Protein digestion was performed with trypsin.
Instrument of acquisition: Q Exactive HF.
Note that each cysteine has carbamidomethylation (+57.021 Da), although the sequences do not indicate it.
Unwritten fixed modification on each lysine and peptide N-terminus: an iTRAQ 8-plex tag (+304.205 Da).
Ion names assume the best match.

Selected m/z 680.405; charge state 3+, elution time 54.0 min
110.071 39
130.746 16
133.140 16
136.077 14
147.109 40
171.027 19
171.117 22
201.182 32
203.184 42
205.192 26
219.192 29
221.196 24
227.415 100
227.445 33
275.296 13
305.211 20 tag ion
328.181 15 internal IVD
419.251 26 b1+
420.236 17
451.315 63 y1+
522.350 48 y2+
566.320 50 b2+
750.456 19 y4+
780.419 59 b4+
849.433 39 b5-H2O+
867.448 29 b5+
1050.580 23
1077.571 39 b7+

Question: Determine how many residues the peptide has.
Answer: The peptide has 13 residues.

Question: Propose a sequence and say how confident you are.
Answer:
1. NFVDSPIIVDIAK (99%)

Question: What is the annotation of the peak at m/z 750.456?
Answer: m/z: 750.456 | Ion: y4+ | Description: the last 4 residues (DIAK), charge 1+

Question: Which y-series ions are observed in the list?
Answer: y1, y2 and y4.